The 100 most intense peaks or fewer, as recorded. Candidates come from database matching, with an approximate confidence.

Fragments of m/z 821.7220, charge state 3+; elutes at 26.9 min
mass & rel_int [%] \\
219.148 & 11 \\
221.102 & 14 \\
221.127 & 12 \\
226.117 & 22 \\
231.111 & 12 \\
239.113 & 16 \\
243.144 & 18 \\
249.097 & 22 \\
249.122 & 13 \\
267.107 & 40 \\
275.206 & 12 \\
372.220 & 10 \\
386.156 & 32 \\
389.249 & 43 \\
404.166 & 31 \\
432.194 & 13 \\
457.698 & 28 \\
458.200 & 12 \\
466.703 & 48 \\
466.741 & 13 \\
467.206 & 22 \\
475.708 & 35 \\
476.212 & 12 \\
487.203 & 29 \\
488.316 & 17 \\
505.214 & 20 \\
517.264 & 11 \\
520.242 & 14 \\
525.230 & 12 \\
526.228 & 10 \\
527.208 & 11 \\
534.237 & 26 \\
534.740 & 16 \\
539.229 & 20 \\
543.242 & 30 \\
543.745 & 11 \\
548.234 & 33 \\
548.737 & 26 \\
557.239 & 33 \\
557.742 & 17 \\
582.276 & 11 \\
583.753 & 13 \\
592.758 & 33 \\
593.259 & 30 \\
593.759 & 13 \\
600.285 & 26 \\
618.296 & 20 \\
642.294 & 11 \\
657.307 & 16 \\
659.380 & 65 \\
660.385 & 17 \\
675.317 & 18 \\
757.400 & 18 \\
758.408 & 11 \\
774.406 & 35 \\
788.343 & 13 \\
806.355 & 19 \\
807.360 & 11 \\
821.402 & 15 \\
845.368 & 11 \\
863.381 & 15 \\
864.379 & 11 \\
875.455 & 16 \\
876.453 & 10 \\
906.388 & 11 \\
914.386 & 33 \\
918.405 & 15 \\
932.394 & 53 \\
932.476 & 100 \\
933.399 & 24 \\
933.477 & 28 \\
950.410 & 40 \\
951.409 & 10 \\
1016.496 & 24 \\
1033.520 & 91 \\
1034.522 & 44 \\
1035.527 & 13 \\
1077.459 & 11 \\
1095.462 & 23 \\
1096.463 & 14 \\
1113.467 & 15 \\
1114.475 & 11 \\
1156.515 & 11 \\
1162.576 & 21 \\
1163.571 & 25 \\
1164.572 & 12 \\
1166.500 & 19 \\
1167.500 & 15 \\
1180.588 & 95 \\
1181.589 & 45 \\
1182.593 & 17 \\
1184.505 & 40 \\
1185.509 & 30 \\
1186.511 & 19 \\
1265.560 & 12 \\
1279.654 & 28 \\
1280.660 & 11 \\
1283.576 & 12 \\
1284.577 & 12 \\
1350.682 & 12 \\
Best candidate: EHHTIGMGSYAVFTGTDGNVNKK, almost certain
Chemical formula: C106H163N31O35S
Mass error: -8.4 ppm
Bonds covered: 19 of 22
Species: Flavobacterium johnsoniae
Neutral mass: 2462.144 Da
Residues whose order the peaks leave open: E1-H2, G18-N19
Fragment matches: 221.127: FT-CO internal | 231.111: FT-H2O internal | 239.113: a(2) | 243.144: NK internal | 249.097: b(2)-H2O | 249.122: FT internal | 267.107: b(2) | 275.206: y(2) | 372.220: y(3)-NH3 | 386.156: b(3)-H2O | 389.249: y(3) | 404.166: b(3) | 432.194: b(8)++ | 466.703: b(9)-H2O++ | 466.741: y(9)++ | 467.206: b(9)-H2O++ 13C | 475.708: b(9)++ | 476.212: b(9)++ 13C | 487.203: b(4)-H2O | 488.316: y(4) | 505.214: b(4) | 517.264: y(10)++ | 548.234: b(10)-H2O++ | 548.737: b(10)-H2O++ 13C | 557.239: b(10)++ | 557.742: b(10)++ 13C | 583.753: b(11)-H2O++ | 592.758: b(11)++ | 593.259: b(11)++ 13C | 593.759: b(11)++ 13C2 | 600.285: b(5)-H2O | 618.296: b(5) | 642.294: b(12)++ | 657.307: b(6)-H2O | 659.380: y(6) | 660.385: y(6) 13C | 675.317: b(6) | 774.406: y(7) | 788.343: b(7)-H2O | 806.355: b(7) | 807.360: b(7) 13C | 845.368: b(8)-H2O | 863.381: b(8) | 864.379: b(8) 13C | 875.455: y(8) | 876.453: y(8) 13C | 932.394: b(9)-H2O | 932.476: y(9) | 933.399: b(9)-H2O 13C | 933.477: y(9) 13C | 950.410: b(9) | 951.409: b(9) 13C | 1016.496: y(10)-NH3 | 1033.520: y(10) | 1034.522: y(10) 13C | 1035.527: y(10) 13C2 | 1095.462: b(10)-H2O | 1096.463: b(10)-H2O 13C | 1113.467: b(10) | 1114.475: b(10) 13C | 1156.515: a(11) | 1162.576: y(11)-H2O | 1163.571: y(11)-NH3 | 1164.572: y(11)-NH3 13C | 1166.500: b(11)-H2O | 1167.500: b(11)-H2O 13C | 1180.588: y(11) | 1181.589: y(11) 13C | 1182.593: y(11) 13C2 | 1184.505: b(11) | 1185.509: b(11) 13C | 1186.511: b(11) 13C2 | 1265.560: b(12)-H2O | 1279.654: y(12) | 1280.660: y(12) 13C | 1283.576: b(12) | 1284.577: b(12) 13C | 1350.682: y(13)

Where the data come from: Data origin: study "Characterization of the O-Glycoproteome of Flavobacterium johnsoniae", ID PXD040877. Sample origin: Flavobacterium johnsoniae UW101. Conditions of this sample: strain: UW101; material: soluble fraction; extract: SDS-PAGE gel bands, trypsin digest. Enzyme: trypsin. Spectrometer: Orbitrap Fusion Lumos.